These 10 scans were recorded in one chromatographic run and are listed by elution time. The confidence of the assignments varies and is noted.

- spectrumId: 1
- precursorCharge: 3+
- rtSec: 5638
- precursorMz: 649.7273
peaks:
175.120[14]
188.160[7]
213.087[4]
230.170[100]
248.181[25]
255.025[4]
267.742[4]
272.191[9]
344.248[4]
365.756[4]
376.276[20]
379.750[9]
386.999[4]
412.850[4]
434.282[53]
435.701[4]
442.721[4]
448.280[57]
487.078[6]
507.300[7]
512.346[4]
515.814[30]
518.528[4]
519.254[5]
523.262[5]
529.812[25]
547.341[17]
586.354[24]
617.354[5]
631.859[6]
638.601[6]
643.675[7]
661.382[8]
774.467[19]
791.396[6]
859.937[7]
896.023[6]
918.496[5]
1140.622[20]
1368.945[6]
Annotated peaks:
- y1+, 376.276
- y3+, 547.341
- y4+, 661.382
- y5+, 774.467
- b3++, 379.750
- b4++, 448.280
- b5++, 529.812
- b6++, 586.354
- whole tag, 230.170
What it could be: {"[TMT6plex]-K[TMT6plex]GNHYILNGNK[TMT6plex] via the M+2 peak": "secure"}
Elemental formula: C79[13C]12H148N21[15N]3O22 | Cleavages seen: 7 of 10

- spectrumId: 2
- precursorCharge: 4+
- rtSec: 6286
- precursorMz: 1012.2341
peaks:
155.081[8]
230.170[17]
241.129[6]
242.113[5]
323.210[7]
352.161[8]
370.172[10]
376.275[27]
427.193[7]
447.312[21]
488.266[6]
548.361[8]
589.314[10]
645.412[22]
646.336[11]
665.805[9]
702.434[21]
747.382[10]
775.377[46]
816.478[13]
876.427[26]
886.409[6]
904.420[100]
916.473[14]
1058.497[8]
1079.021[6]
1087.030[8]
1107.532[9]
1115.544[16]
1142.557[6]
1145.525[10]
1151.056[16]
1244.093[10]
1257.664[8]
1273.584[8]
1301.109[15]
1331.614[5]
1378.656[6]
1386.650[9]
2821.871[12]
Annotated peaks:
- y1+, 376.275
- y2+, 447.312
- y3+, 548.361
- y4+, 645.412
- y4++, 323.210
- y5+, 702.434
- y6+, 816.478
- y10+, 1257.664
- y15++, 916.473
- y18++, 1087.030
- y19++, 1115.544
- y20++, 1151.056
- y22++, 1244.093
- y23++, 1301.109
- b4+, 488.266
- b5+, 589.314
- b6+, 646.336
- b7+, 775.377
- b8+, 904.420
- b10+, 1058.497
- b11+, 1145.525
- b12+, 1273.584
- y20-NH3++, 1142.557
- b8-H2O+, 886.409
- a7+, 747.382
- a8+, 876.427
- int(PG), 155.081
- int(PGS), 242.113
- int(PGSQ), 370.172
- int(PGSQG), 427.193
- whole tag, 230.170
What it could be: {"[TMT6plex]-SGGGTGEEPGSQGLNGEAGPEDSTRETPSQENGPTAK[TMT6plex] via the M+2 peak": "probable", "[TMT6plex]-SGGGTGEEPGSQGLN[Deamidated]GEAGPEDSTRETPSQENGPTAK[TMT6plex] via the M+1 peak": "outside chance"}
A deamidated peptide is hard to tell from a heavier isotope of the unmodified one.
Elemental formula: C158[13C]8H265N47[15N]2O68 | Cleavages seen: 21 of 36

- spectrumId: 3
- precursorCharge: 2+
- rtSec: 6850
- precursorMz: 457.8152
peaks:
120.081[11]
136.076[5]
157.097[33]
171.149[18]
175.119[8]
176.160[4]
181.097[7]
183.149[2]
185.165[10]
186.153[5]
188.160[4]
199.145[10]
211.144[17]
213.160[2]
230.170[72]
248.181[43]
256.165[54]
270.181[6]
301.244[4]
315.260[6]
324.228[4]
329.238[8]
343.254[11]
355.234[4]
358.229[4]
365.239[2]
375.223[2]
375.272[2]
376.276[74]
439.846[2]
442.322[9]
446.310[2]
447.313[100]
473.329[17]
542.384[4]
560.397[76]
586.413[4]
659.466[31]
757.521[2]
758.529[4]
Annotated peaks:
- y1+, 376.276
- y2+, 447.313
- y3+, 560.397
- y4+, 659.466
- y5+, 758.529
- b2+, 157.097
- b3+, 256.165
- b4+, 355.234
- y3-H2O+, 542.384
- int(VV-CO), 171.149
- int(VL-CO), 185.165
- int(VV), 199.145
- int(VL), 213.160
- whole tag, 230.170
What it could be: {"GVVVLAK[TMT6plex]": "secure"}
Elemental formula: C40[13C]4H80N9[15N]O10 | Cleavages seen: 5 of 6

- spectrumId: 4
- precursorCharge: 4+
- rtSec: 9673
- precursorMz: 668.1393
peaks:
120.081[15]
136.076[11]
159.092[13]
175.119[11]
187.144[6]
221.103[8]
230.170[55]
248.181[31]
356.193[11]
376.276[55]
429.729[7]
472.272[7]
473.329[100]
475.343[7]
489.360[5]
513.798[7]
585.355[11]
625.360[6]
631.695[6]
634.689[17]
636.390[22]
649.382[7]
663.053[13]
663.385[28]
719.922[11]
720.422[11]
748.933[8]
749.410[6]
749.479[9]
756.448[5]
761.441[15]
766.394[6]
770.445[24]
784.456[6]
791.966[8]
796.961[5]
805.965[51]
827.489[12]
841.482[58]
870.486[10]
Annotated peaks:
- y1+, 376.276
- y2+, 473.329
- y3+, 636.390
- y4+, 749.479
- b4+, 472.272
- b5+, 585.355
- b8+, 870.486
- b9++, 513.798
- b11++, 663.385
- b12++, 719.922
- b13++, 770.445
- b14++, 805.965
- b15++, 841.482
- y11-NH3++, 720.422
- b13-H2O++, 761.441
- b14-H2O++, 796.961
- Imm-Y, 136.076
- Imm-W, 159.092
- whole tag, 230.170
What it could be: {"[TMT6plex]-GGGALLGDRWILTAAHTIYPK[TMT6plex] via the M+1 peak": "favoured", "[TMT6plex]-GGGALLGDRWILTAAHTLYPK[TMT6plex] via the M+1 peak": "outside chance"}
These differ only by I and L, which have the same mass.

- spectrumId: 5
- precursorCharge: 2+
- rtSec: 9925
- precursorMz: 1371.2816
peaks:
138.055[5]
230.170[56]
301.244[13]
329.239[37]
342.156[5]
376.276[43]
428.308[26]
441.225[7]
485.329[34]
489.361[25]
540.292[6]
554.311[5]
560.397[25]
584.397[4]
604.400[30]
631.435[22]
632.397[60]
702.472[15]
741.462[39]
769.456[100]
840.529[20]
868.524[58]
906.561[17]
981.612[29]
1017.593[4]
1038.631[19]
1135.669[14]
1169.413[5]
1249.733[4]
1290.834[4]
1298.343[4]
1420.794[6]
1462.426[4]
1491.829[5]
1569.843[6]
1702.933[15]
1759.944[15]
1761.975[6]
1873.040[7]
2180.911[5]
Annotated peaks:
- y1+, 376.276
- y2+, 489.361
- y3+, 560.397
- y4+, 631.435
- y5+, 702.472
- y7+, 906.561
- y12+, 1420.794
- y13+, 1491.829
- y15+, 1702.933
- y16+, 1759.944
- y17+, 1873.040
- b1+, 329.239
- b2+, 428.308
- b3+, 485.329
- b4+, 632.397
- b5+, 769.456
- b6+, 868.524
- b7+, 981.612
- b8+, 1038.631
- b10+, 1249.733
- y8-NH3+, 1017.593
- a1+, 301.244
- a4+, 604.400
- a5+, 741.462
- a6+, 840.529
- int(GFH), 342.156
- int(VGFH), 441.225
- whole tag, 230.170
What it could be: {"[TMT6plex]-VVGFHVLGPNAGEVTQGFAAALK[TMT6plex] via the M+1 peak": "secure"}
Elemental formula: C121[13C]8H204N30[15N]2O33 | Cleavages seen: 16 of 22

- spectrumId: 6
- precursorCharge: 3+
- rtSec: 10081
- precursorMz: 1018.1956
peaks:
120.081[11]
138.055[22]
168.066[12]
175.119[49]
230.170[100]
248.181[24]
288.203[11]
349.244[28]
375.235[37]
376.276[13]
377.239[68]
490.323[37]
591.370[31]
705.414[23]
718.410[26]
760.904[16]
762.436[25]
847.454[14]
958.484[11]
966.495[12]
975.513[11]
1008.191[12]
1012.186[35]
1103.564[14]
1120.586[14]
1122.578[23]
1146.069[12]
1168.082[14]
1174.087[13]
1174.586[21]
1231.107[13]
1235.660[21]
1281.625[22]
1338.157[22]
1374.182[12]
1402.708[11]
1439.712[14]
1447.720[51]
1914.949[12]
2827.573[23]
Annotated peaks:
- y1+, 175.119
- y2+, 288.203
- y3+, 375.235
- y6+, 718.410
- y7+, 847.454
- y8+, 975.513
- y9+, 1122.578
- y10+, 1235.660
- y12++, 760.904
- y16++, 966.495
- y21++, 1174.087
- y22++, 1231.107
- y23++, 1281.625
- y24++, 1338.157
- b1+, 377.239
- b2+, 490.323
- b3+, 591.370
- b4+, 705.414
- b5+, 762.436
- b9+, 1120.586
- b12+, 1402.708
- y8-NH3+, 958.484
- y16-NH3+, 1914.949
- b9-NH3+, 1103.564
- b23-NH3++, 1374.182
- a1+, 349.244
- p-NH3+++, 1012.186
- Imm-F, 120.081
- whole tag, 230.170
- y21++ isotope, 1174.586
What it could be: {"[TMT6plex]-FLTNGPSSSPGQERELFQETLESLR via the M+1 peak": "secure"}
Elemental formula: C130[13C]4H212N35[15N]O45 | Cleavages seen: 16 of 24

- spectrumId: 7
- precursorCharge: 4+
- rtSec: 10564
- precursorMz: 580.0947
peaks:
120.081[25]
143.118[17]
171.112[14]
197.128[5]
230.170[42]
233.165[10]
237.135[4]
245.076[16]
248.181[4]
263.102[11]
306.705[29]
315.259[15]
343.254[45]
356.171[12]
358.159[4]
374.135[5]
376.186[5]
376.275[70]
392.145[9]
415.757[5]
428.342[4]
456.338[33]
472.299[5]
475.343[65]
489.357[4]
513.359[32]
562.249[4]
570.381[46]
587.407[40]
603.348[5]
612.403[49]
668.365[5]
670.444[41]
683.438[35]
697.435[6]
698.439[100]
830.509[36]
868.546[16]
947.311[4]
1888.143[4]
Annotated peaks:
- y1+, 376.275
- y2+, 475.343
- y3+, 612.403
- y3++, 306.705
- y4+, 683.438
- y5+, 830.509
- y5++, 415.757
- y6++, 472.299
- y8++, 603.348
- b1+, 343.254
- b2+, 456.338
- b3+, 513.359
- b4+, 570.381
- b5+, 698.439
- b7+, 868.546
- a1+, 315.259
- a2+, 428.342
- a5+, 670.444
- int(LG-CO), 143.118
- int(LG), 171.112
- int(HV), 237.135
- int(ED), 245.076
- int(DF), 263.102
- int(FAH), 356.171
- int(LED), 358.159
- int(EDF-H2O), 374.135
- int(DFI), 376.186
- int(EDF), 392.145
- Imm-F, 120.081
- whole tag, 230.170
What it could be: {"[TMT6plex]-LLGGQIGLEDFIFAHVK[TMT6plex] via the M+2 peak": "uncertain", "[TMT6plex]-LLGGQLGLEDFIFAHVK[TMT6plex] via the M+2 peak": "uncertain"}
These differ only by I and L, which have the same mass.

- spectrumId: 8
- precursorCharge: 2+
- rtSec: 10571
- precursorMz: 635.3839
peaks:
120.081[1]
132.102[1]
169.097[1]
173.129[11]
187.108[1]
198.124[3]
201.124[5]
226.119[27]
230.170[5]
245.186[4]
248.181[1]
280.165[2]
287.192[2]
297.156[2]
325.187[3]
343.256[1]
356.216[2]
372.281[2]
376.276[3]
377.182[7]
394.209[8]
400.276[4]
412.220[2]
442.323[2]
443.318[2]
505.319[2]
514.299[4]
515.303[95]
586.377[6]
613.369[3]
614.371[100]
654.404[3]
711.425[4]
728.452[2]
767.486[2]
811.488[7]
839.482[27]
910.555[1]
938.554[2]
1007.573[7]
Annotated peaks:
- y1+, 132.102
- y2+, 245.186
- b1+, 287.192
- b2+, 400.276
- b3+, 515.303
- b4+, 614.371
- b5+, 711.425
- b6+, 839.482
- b7+, 938.554
- b8-H2O+, 1007.573
- a2+, 372.281
- a4+, 586.377
- a6+, 811.488
- a7+, 910.555
- int(VS-H2O), 169.097
- int(SL-CO), 173.129
- int(VS), 187.108
- int(PQ-CO), 198.124
- int(SL), 201.124
- int(PQ), 226.119
- int(VPQ), 325.187
- int(PQVS), 412.220
- whole tag, 230.170
What it could be: {"[TMT6plex]-GLDVPQVSLI": "secure"}
Elemental formula: C55[13C]4H101N12[15N]O17 | Cleavages seen: 9 of 9 | Cleavage: one end was not made by the enzyme

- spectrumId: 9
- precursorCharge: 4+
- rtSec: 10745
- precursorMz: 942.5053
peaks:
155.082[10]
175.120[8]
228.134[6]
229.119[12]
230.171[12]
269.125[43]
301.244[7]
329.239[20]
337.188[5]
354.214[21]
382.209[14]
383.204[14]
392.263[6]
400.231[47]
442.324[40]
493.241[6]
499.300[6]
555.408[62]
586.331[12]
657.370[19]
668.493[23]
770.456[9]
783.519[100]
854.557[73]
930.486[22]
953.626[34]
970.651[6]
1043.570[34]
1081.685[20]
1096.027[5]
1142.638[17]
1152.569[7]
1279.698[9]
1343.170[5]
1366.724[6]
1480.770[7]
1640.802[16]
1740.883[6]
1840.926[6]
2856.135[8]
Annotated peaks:
- y1+, 175.120
- y4+, 400.231
- y5+, 499.300
- y6+, 586.331
- y7+, 657.370
- y8+, 770.456
- y9+, 930.486
- y10+, 1043.570
- y11+, 1142.638
- y12+, 1279.698
- y13+, 1366.724
- y14+, 1480.770
- y15+, 1640.802
- y17+, 1840.926
- b1+, 329.239
- b2+, 442.324
- b3+, 555.408
- b4+, 668.493
- b5+, 783.519
- b6+, 854.557
- b7+, 953.626
- b8+, 1081.685
- y4-NH3+, 383.204
- a1+, 301.244
- int(PG), 155.082
- int(VQ), 228.134
- int(ID), 229.119
- int(PGN), 269.125
- int(VQPG), 382.209
- whole tag, 230.171
What it could be: {"[TMT6plex]-VLIIDAVQPGNILDSFTVC[Carbamidomethyl]NSHVLC[Carbamidomethyl]IASVPGAR via the M+2 peak": "favoured", "[TMT6plex]-VLIIDAVQPGN[Deamidated]ILDSFTVC[Carbamidomethyl]NSHVLC[Carbamidomethyl]IASVPGAR via the M+1 peak": "outside chance"}
A deamidated peptide is hard to tell from a heavier isotope of the unmodified one.

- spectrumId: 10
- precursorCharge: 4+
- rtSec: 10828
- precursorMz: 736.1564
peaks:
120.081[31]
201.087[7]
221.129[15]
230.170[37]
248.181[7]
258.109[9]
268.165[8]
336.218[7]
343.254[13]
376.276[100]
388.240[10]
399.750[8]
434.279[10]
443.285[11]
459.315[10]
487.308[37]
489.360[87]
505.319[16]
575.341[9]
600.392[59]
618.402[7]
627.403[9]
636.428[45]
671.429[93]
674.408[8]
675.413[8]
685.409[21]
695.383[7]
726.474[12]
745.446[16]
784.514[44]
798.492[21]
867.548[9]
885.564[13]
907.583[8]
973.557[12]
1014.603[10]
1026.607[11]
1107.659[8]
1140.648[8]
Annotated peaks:
- y1+, 376.276
- y2+, 489.360
- y3+, 636.428
- y6+, 907.583
- y8+, 1107.659
- b2+, 388.240
- b3+, 487.308
- b4+, 600.392
- b5+, 671.429
- b6+, 784.514
- b7+, 885.564
- b8+, 1014.603
- b7-H2O+, 867.548
- a3+, 459.315
- int(AE), 201.087
- int(AEG), 258.109
- Imm-F, 120.081
- whole tag, 230.170
What it could be: {"[TMT6plex]-GTVLALTENNFDDTIAEGITFIK[TMT6plex] via the M+1 peak": "secure"}
Elemental formula: C127[13C]8H216N28[15N]2O42 | Cleavages seen: 12 of 22

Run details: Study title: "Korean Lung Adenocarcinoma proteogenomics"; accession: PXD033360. Species: Homo sapiens. Recorded for this sample: material: lung tissue; clinical group: never-smoker lung adenocarcinoma without EGFR or ALK alteration; extract: tryptic peptides, high-pH reversed-phase fraction, global proteome; fraction: 23. The digesting enzyme was trypsin. Precursors were fragmented using HCD; instrument: Q Exactive.